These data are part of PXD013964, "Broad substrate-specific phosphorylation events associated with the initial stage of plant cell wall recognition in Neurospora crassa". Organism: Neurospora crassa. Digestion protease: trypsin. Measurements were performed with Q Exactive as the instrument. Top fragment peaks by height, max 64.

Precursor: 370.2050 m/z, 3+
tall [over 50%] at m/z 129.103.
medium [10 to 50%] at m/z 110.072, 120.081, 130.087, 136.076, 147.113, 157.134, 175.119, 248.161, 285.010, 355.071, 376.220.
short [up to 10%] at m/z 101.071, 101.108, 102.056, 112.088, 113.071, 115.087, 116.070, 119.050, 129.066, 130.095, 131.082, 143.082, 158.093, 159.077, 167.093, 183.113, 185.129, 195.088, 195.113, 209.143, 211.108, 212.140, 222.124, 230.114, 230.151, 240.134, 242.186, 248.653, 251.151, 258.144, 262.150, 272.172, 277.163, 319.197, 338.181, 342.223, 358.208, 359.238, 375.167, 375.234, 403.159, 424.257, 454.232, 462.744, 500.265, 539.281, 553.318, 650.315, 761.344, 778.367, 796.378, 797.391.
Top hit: ALKEQYGATK
Match confidence: 0.99
PTMs: none | Chemical formula: C49H81N13O16 | Precursor error: +0.7 ppm | Stretches of unproven order: A1-L2, E4-Q5
Peak labels:
101.071: Imm-Q
101.108: Imm-K
102.056: Imm-E
116.070: y2-NH3 2+
129.103: y1-H2O
130.087: y1-NH3
136.076: Imm-Y
147.113: y1
157.134: a2
185.129: b2
230.114: internal GAT
230.151: y2-H2O
248.161: y2
319.197: y3
358.208: y4-H2O
376.220: y4
424.257: b4-H2O
454.232: y8-NH3 2+
462.744: y8 2+
539.281: y5
650.315: y6-NH3
778.367: y7-H2O
796.378: y7